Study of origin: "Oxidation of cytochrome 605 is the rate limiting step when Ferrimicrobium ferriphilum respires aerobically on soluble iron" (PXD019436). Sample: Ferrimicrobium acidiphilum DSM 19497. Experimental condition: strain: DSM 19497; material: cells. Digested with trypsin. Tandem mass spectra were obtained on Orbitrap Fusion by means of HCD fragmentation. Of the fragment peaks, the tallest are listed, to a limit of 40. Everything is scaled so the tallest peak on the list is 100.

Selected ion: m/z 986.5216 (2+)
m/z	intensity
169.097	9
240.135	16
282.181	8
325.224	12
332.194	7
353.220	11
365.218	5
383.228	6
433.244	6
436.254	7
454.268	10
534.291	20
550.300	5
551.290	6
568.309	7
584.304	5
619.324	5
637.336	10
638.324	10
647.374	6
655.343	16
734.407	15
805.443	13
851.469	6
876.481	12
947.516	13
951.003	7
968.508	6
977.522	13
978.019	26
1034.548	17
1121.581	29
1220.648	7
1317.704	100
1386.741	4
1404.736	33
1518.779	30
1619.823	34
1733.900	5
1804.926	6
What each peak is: 1317.704 y15, 1619.823 y18, 1404.736 y16, 1518.779 y17, 1121.581 y13, 978.019 parent-H2O++ 13C, 534.291 y6, 1034.548 y12, 240.135 b3, 655.343 b7, 734.407 y8, 805.443 y9, 947.516 y11, 977.522 parent-H2O++, 325.224 a4, 876.481 y10, 353.220 b4, 454.268 b5, 637.336 b7-H2O, 169.097 b2, 282.181 int(PAL), 1220.648 y14, 951.003 y21++, 332.194 y4, 568.309 b6, 436.254 b5-H2O, 647.374 y7, 433.244 y5, 851.469 b9, 383.228 int(PALT), 584.304 int(PALTNS), 550.300 b6-H2O
ID: APALTNSPVSSAAASITTGGAK - 0.99
Molecular formula: C83H142N24O31; Calculated monoisotopic mass: 1971.0273 Da; Mass error: +0.7 ppm; Matched intensity: 92%; Protein match: NADH-quinone oxidoreductase subunit M (nuoM, A0A0D8FWL1); Taxon: Ferrimicrobium acidiphilum